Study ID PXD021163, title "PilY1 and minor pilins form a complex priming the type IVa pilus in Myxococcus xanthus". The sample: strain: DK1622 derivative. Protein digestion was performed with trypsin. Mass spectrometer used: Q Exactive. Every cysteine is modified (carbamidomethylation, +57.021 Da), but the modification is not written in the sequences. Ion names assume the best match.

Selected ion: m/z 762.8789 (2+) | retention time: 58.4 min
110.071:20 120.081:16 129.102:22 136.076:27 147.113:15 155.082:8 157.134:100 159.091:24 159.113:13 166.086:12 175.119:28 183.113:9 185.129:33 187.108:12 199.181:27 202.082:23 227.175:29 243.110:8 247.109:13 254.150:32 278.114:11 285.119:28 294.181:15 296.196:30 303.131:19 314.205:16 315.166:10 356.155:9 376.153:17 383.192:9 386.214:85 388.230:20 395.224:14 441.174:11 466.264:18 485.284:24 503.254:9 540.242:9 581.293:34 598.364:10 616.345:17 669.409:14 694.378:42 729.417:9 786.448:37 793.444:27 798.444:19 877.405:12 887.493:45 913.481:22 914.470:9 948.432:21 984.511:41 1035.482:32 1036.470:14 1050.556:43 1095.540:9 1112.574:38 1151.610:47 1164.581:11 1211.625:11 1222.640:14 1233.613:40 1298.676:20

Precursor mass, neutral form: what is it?
The calculation (m/z − 1.00728) × 2 returns 1523.743 Da.

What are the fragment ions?
175.119,y1
388.230,y3
503.254,y4
616.345,y5
729.417,y6
786.448,y7
887.493,y8
1050.556,y9
1151.610,y10
1222.640,y11
202.082,b2
303.131,b3
285.119,b3-18
356.155,b4-18
136.076,imm(Y)

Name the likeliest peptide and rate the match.
SNTATYTGILDNVR - 0.90